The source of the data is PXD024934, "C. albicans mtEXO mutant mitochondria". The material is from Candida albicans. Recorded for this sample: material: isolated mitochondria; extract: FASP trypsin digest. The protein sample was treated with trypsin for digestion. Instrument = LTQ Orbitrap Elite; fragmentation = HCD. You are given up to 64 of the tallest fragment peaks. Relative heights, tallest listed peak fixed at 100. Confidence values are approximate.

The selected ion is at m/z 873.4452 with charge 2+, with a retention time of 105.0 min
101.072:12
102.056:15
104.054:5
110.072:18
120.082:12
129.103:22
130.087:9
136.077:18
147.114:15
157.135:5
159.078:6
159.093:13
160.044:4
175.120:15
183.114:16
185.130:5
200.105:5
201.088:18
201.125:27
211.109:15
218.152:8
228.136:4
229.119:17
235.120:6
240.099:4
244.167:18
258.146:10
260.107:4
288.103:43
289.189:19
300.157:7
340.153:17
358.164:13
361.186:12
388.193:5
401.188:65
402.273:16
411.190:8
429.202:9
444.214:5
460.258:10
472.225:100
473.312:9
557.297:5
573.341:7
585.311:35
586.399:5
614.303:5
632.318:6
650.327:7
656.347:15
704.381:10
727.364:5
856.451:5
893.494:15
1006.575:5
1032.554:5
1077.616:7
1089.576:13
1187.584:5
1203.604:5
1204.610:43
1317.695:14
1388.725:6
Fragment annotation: 1204.610 y11+; 201.125 a2+; 340.153 b3-H2O+; 229.119 b2+; 175.120 y1+; 102.056 a1+; 211.109 b2-H2O+; 1317.695 y12+; 1089.576 y10+; 358.164 b3+; 361.186 y3+; 704.381 y6+; 460.258 y4+; 429.202 b4+; 411.190 b4-H2O+; 300.157 int(VEA); 573.341 y5+; 1388.725 y13+; 104.054 immonium M; 1032.554 y9+; 1187.584 y11-NH3+
Proposed peptides: {"EVEALN[+0.9840]GNTLMIVGER": "secure"}
Modifications: deamidation on N6; Elemental formula: C73H124N20O27S; Mass error: +5.3 ppm; Bonds covered: 11 of 15; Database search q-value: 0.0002; Protein: Alpha/beta hydrolase fold-3 domain-containing protein (CAALFM_C200060CA, Q59L46); Precursor neutral mass: 1744.876 Da; Stretches of unproven order: E1-V2, N8-L10, G14-E15